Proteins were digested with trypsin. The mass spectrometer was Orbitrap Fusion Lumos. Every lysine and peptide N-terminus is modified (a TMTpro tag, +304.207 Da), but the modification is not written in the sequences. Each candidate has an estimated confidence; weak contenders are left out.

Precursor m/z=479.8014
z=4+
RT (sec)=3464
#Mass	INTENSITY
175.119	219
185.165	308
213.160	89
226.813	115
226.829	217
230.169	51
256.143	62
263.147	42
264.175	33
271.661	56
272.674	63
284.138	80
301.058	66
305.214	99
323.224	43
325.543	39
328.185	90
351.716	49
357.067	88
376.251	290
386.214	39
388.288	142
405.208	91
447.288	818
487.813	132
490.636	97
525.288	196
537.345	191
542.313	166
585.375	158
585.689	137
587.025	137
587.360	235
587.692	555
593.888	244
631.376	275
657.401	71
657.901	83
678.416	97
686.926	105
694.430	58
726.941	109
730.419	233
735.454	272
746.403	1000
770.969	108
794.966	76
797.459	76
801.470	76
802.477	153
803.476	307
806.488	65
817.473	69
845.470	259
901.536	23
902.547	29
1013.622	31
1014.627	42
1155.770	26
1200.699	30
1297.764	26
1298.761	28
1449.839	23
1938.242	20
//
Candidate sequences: {"AAPWLVKPNRR": "very high, 99%"}
Mods: only the fixed ones; Molecular formula: C76[13C]14H148N22[15N]4O19; Precursor mass error: -0.0 ppm; Matched intensity: 40%; Precursor neutral mass: 1915.176 Da; Order not fixed by the main ion series: P8-R10
Identified fragments: 175.119 is y1, 263.147 is y4-NH3++, 271.661 is y4++, 305.214 is tag ion, 325.543 is y5+++, 376.251 is b1, 447.288 is b2, 487.813 is y5++, 490.636 is y9+++, 525.288 is y4-NH3, 537.345 is y6++, 542.313 is y4, 585.375 is y7-NH3++, 593.888 is y7++, 678.416 is y8-NH3++, 686.926 is y8++, 726.941 is y9-NH3++, 730.419 is b4, 735.454 is y9++, 770.969 is y10++